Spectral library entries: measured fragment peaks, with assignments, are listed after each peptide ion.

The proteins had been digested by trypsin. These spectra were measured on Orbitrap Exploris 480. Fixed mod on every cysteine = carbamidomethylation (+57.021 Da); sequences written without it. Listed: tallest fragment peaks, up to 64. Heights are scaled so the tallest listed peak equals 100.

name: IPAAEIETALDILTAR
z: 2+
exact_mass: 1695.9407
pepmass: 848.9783
mass_to_charge: [120.081, 136.076, 141.102, 169.097, 175.119, 183.149, 199.181, 201.087, 201.124, 211.144, 215.139, 227.176, 240.135, 243.134, 246.157, 272.125, 282.182, 298.140, 314.172, 325.223, 341.183, 341.218, 347.204, 351.166, 353.218, 369.177, 385.209, 454.266, 460.288, 464.250, 482.261, 541.299, 567.349, 573.371, 595.344, 611.303, 688.399, 694.339, 712.350, 724.388, 737.338, 765.375, 776.433, 783.930, 801.482, 807.422, 872.519, 878.463, 896.473, 955.563, 973.567, 1011.500, 1084.603, 1102.610, 1124.578, 1206.645, 1215.694, 1326.721, 1344.737, 1415.774, 1486.811, 1583.864, 1678.939, 1696.958]
intensity: [4, 3, 5, 15, 4, 8, 2, 3, 2, 12, 2, 2, 19, 2, 2, 3, 10, 2, 2, 5, 4, 3, 4, 2, 8, 38, 2, 10, 6, 2, 34, 4, 8, 24, 6, 10, 13, 3, 2, 3, 4, 2, 2, 3, 18, 2, 30, 2, 3, 2, 56, 2, 10, 100, 4, 2, 72, 6, 50, 46, 48, 46, 4, 20]
annotation: [null, null, "internal PA-CO", "internal PA", "y1", "a2", "internal IL-CO", "internal AE", null, "b2", "internal LT", "internal IL", "internal PAA", "internal EI", "y2", "internal AAE", "b3", null, "internal AEI", "a4", null, null, "y3", null, "b4", "internal PAAE", "internal AAEI", "a5", "y4", "b5-H2O", "b5", null, "a6", "y5", "b6", "internal PAAEIE", "y6", null, null, "b7", null, null, null, "y15-NH3(2+)", "y7", "b8-H2O", "y8", "b9-H2O", "b9", "y9-H2O", "y9", null, "y10-H2O", "y10", "b11", null, "y11", "y12-H2O", "y12", "y13", "y14", "y15", null, "parent"]
Est. probability: 0.99